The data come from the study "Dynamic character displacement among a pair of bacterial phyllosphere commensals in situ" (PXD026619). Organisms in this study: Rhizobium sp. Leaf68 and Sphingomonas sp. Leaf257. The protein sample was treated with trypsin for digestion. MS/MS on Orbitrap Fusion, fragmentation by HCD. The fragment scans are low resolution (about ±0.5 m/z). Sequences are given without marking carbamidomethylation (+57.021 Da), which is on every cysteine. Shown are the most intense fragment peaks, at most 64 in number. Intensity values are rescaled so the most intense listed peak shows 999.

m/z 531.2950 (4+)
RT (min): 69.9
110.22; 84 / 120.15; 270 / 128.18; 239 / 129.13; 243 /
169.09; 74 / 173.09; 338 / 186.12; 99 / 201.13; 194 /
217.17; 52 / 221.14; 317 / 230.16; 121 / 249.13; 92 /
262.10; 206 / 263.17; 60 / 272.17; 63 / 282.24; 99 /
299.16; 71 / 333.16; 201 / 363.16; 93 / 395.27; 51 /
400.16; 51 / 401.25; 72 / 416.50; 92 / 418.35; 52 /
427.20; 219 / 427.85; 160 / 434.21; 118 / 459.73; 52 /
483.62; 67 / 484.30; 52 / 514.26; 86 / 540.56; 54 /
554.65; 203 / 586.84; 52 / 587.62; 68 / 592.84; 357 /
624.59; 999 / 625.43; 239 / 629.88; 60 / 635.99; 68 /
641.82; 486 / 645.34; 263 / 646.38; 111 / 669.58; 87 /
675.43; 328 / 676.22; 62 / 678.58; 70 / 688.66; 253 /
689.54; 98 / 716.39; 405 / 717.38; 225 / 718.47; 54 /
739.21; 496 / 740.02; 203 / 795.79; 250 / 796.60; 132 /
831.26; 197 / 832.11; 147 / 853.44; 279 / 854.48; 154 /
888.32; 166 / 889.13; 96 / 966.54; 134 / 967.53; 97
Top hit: VTFNAITKPAILHAMQNPR [very strong]
Molecular formula: C95H156N28O25S | Calculated mass: 2121.1517 Da | Measured neutral mass: 2121.151 Da | Order taken from the database: P9-A10, Q16-N17, P18-R19
Annotation: 272.17 is y2, 514.26 is y4, 645.34 is y5, 716.39 is y6, 853.44 is y7, 427.20 is y7 2+, 966.54 is y8, 540.56 is y9 2+, 624.59 is y11 2+, 688.66 is y12 2+, 739.21 is y13 2+, 795.79 is y14 2+, 831.26 is y15 2+, 554.65 is y15 3+, 888.32 is y16 2+, 641.82 is y17 3+, 675.43 is y18 3+, 201.13 is b2, 173.09 is a2, 434.21 is a4, 110.22 is imm. H, 120.15 is imm. F, 717.38 is y6 isotope, 854.48 is y7 isotope, 967.53 is y8 isotope